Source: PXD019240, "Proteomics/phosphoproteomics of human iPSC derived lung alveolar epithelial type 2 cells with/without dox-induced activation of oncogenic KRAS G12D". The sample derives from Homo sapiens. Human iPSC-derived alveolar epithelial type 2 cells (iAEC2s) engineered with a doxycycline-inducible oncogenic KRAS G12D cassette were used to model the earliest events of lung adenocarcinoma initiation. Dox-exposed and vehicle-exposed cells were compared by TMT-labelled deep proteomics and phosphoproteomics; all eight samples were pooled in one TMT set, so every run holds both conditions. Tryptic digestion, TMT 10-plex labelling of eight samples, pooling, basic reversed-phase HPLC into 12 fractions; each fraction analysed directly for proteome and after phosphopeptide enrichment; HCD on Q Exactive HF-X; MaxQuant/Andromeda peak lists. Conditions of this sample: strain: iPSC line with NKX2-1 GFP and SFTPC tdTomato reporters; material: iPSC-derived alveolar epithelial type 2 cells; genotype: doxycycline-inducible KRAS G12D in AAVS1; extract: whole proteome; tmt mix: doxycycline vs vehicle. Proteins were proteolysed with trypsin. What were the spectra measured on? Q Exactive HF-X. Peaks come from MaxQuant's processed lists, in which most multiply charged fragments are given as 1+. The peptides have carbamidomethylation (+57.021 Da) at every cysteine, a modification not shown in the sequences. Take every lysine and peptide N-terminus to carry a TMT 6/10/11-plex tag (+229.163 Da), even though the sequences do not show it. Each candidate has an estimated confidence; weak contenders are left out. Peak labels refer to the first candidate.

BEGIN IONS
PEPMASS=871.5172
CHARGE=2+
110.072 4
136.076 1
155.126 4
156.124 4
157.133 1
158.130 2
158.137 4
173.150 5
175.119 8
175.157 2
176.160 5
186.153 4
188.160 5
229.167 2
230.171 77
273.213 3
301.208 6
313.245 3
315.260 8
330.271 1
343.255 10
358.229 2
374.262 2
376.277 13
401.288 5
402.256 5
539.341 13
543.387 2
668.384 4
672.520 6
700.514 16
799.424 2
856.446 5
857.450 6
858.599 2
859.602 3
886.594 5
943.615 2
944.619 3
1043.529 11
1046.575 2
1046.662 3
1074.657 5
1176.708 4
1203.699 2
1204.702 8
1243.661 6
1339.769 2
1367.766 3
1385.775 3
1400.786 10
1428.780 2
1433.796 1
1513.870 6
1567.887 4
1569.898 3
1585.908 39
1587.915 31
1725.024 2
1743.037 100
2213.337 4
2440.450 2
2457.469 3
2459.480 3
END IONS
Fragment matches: 376.277 (y1) | 539.341 (y2) | 668.384 (y3) | 799.424 (y4) | 856.446 (y5) | 343.255 (b1) | 700.514 (b2) | 886.594 (b3) | 943.615 (b4) | 1074.657 (b5) | 1203.699 (b6) | 315.260 (a1) | 672.520 (a2) | 858.599 (a3) | 1046.662 (a5) | 136.076 (immonium Y) | 230.171 (tag ion)
Interpretation: LKWGMEYK 0.99
Theoretical neutral mass: 1741.0205 Da
Backbone bonds with an ion: 7 of 7
From protein: Small nuclear ribonucleoprotein F (SNRPF, P62306)
Position in protein: 23-30
Taxon: Homo sapiens
Measured neutral mass: 1741.020 Da